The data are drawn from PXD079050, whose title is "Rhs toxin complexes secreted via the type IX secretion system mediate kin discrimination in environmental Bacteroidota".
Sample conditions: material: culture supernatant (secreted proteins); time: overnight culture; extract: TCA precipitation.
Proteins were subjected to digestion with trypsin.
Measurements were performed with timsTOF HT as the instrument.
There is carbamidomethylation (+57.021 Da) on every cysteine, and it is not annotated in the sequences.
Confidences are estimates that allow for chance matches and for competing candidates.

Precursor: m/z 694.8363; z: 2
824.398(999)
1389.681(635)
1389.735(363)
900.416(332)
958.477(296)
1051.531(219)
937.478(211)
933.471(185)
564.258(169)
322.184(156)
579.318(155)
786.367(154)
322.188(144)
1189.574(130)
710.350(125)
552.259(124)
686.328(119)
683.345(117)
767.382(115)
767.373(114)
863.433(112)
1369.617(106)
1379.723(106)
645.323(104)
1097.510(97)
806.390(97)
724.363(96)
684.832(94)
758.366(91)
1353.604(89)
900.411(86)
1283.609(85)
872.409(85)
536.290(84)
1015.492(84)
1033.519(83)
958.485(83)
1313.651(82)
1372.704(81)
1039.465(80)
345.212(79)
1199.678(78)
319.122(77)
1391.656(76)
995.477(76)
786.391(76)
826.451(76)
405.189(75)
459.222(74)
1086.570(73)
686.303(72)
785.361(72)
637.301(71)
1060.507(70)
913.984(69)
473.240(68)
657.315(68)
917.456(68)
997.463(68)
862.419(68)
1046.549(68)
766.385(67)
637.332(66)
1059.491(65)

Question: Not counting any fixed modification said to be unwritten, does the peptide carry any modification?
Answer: No modification to report.

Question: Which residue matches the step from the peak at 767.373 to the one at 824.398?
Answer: Delta = 57.025; match: glycine (G) (residue mass 57.021).

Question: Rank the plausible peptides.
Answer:
* SSYNLGGMSFTPK - 99%

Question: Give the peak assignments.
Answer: y3 = 345.21, y5 = 579.32, y6 = 710.35, y7 = 767.37, y8-H2O = 806.39, y8 = 824.40, y9 = 937.48, y10-H2O = 1033.52, y10 = 1051.53, y12-H2O = 1283.61